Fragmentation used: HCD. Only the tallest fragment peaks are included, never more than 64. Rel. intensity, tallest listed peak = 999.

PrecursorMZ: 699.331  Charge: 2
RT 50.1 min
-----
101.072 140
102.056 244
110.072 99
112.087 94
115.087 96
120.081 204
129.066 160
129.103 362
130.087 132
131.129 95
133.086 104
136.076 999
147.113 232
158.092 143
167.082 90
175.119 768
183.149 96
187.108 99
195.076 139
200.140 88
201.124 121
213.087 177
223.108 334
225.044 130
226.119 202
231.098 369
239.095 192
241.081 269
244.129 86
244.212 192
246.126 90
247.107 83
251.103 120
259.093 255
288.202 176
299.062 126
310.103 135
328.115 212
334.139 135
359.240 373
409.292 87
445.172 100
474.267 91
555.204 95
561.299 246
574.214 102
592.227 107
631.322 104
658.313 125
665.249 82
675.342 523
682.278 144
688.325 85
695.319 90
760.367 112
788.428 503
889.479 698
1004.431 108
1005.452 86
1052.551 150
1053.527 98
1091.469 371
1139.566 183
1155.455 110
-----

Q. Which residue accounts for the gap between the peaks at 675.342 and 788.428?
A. Observed difference: 113.086. Matching residue: leucine or isoleucine (L/I). Residue mass: 113.084.

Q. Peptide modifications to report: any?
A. No, there is none to report.

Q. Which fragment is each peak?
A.
* 175.12 = y1+
* 359.24 = y3+
* 474.27 = y4+
* 561.30 = y5+
* 675.34 = y6+
* 788.43 = y7+
* 889.48 = y8+
* 1139.57 = y10+
* 259.09 = b2+
* 158.09 = y1-NH3+
* 658.31 = y6-NH3+
* 241.08 = b2-H2O+
* 328.12 = b3-H2O+
* 592.23 = b5-H2O+
* 102.06 = a1+
* 231.10 = a2+
* 223.11 = internal-SY-CO
* 251.10 = internal-SY
* 112.09 = immonium R-NH3
* 136.08 = immonium Y

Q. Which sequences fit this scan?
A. {"EESYTLNSDLAR": 0.99}

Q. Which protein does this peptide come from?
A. Leukocyte elastase inhibitor (SERPINB1, P30740), residues 279 to 290.

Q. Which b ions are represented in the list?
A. b2.

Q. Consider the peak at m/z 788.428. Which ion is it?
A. Identity of m/z 788.428: y7+ - the last 7 residues (LNSDLAR), charge 1+.

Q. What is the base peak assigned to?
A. m/z 136.076 = immonium Y; the immonium ion of tyrosine.